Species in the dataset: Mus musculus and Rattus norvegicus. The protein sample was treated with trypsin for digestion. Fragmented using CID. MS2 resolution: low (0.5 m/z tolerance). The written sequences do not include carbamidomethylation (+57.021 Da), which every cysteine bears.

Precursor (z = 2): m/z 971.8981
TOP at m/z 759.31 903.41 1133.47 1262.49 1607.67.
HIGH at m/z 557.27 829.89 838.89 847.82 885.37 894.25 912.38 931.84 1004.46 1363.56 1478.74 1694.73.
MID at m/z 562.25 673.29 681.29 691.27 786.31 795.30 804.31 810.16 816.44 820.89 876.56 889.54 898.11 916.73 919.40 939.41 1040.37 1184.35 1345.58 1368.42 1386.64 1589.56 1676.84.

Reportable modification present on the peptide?
None.

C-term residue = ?
Threonine, T.

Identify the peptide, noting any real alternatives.
KLDAESDGSTEETDESET (99%)

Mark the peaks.
557.27  b5
562.25  y5-H2O
681.29  y6
759.31  b7
804.31  b15²⁺
810.16  y7
816.44  b8
847.82  b16²⁺
885.37  b9-H2O
903.41  b9
912.38  b17²⁺
939.41  y8
1004.46  b10
1040.37  y9
1133.47  b11
1184.35  y11
1262.49  b12
1345.58  b13-H2O
1363.56  b13
1368.42  y13-H2O
1386.64  y13
1478.74  b14
1589.56  b15-H2O
1607.67  b15
1694.73  b16

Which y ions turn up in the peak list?
y6, y7, y8, y9, y11 and y13.

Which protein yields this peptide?
Centriolar satellite-associated tubulin polyglutamylase complex regulator 1 (Cstpp1, Q8BHR8, Mus musculus), residues 314 to 331; the same sequence is also encoded elsewhere (other genes: 1).

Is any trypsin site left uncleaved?
Yes, 1; the enzyme did not cut after K1.

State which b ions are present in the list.
b5, b7, b8, b9, b10, b11, b12, b13, b14, b15, b16 and b17.